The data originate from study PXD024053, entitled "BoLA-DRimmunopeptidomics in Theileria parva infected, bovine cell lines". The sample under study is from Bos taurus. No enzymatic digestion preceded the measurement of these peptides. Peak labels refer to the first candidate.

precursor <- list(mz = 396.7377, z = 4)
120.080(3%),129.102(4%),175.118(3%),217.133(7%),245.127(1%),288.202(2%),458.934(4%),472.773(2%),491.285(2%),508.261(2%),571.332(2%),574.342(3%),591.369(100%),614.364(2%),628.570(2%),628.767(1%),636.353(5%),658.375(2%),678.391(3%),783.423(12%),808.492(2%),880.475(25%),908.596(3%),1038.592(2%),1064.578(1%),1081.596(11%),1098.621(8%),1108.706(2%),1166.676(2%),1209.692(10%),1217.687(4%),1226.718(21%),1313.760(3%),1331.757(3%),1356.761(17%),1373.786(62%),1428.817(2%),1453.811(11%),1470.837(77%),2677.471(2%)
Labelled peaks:
175.118	y1
288.202	y2
591.369	y4
1098.621	y8
1226.718	y9
1373.786	y10
1470.837	y11
574.342	y4-17
472.773	y7-17^2+
1081.596	y8-17
1209.692	y9-17
1356.761	y10-17
678.391	y10-18^2+
1453.811	y11-17
217.133	internal PF-28
245.127	internal PF
508.261	internal HVRD
120.080	imm. F
Suggested sequence: LPFKHVRDFRLR 0.99
Intensity explained: 80%; Bond coverage: 7 of 11; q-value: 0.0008; Protein's organism: Bos taurus; Neutral mass: 1582.922 Da; Residues the ladder does not order: H5-D8, F9-R10